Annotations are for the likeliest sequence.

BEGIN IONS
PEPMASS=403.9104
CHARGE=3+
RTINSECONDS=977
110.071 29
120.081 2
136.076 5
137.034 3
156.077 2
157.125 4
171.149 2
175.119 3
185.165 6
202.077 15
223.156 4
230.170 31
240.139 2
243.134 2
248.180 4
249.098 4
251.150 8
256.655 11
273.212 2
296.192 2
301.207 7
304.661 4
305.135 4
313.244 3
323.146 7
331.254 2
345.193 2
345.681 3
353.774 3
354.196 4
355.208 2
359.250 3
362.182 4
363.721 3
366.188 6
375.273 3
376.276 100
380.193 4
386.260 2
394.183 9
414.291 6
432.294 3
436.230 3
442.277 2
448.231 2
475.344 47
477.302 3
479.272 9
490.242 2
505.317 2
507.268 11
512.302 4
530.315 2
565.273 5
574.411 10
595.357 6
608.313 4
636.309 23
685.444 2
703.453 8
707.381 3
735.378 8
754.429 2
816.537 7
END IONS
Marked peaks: 110.071: H immonium | 223.156: internal-HL-CO | 230.170: intact tag | 243.134: internal-LE | 251.150: internal-HL | 323.146: internal-GQH | 359.250: y1-NH3 | 362.182: internal-HLE-H2O | 366.188: a4 | 376.276: y1 | 380.193: internal-HLE | 394.183: b4 | 436.230: internal-GQHL | 475.344: y2 | 477.302: y6++ | 479.272: a5 | 490.242: b5-NH3 | 507.268: b5 | 574.411: y3 | 608.313: a6 | 636.309: b6 | 685.444: y4-H2O | 703.453: y4 | 707.381: a7 | 735.378: b7 | 816.537: y5
Likeliest peptide: AGQHLEVVK(+229.16) (confident, 99%)
Molecular formula: C51[13C]4H93N14[15N]O15; Explained intensity: 70%; Backbone bonds with an ion: 6 of 8; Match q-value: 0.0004; Protein: Triosephosphate isomerase (tpiA, A0A411DQL2); Position in protein: 137-145; Measured neutral mass: 1208.709 Da; Stretches of unproven order: A1-Q3

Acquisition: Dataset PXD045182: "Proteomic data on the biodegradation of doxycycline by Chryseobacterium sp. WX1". This one is from Chryseobacterium sp. P567. Conditions of this sample: strain: WX1; material: cells; time: 24 h; medium: doxycycline degradation medium. The proteins were cleaved with trypsin. Fragment spectra were generated by HCD and measured on Orbitrap Exploris 480.